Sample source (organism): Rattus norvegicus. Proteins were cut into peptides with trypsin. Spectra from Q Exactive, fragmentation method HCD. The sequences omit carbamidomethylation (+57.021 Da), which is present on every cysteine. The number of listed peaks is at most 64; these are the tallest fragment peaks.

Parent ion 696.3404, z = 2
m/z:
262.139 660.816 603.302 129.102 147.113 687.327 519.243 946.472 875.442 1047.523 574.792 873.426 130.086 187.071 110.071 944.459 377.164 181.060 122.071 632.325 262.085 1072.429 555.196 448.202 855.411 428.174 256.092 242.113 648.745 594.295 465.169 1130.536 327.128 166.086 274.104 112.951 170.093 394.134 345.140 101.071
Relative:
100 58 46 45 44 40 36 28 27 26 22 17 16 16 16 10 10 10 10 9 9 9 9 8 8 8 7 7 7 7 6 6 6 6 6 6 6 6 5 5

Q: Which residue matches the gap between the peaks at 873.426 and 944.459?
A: The separation is 71.033, consistent with alanine (A) at residue mass 71.037.

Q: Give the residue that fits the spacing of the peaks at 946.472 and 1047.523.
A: The two peaks differ by 101.051; this matches threonine (T), residue mass 101.048.

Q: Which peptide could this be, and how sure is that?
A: AN[Deamidated]GTTADKIAADN[Deamidated]K
Estimated confidence: fairly confident
Competing matches: none close

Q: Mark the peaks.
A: {"y1": 147.113, "y2": 262.139, "y3": 377.164, "y4": 448.202, "y5": 519.243, "y6": 632.325, "y8": 875.442, "y9": 946.472, "y10": 1047.523, "y11^2+": 574.792, "y12^2+": 603.302, "y13^2+": 660.816, "b2": 187.071, "b4": 345.140, "b9": 873.426, "b10": 944.459, "b12": 1130.536, "y1-H2O": 129.102, "y1-NH3": 130.086, "y12-H2O^2+": 594.295, "b4-H2O": 327.128, "b5-H2O": 428.174, "b9-H2O": 855.411, "p-H2O^2+": 687.327, "int(N[Deamidated]GT-H2O)": 256.092, "int(N[Deamidated]GT)": 274.104}

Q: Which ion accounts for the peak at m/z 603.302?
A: m/z 603.302 is assigned as y12^2+, that is, the last 12 residues (GTTADKIAADNK), charge 2+.

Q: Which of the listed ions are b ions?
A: b2, b4, b9, b10 and b12.

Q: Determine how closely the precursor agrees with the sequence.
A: The m/z calculates to 696.3361, so the error is +6.2 ppm.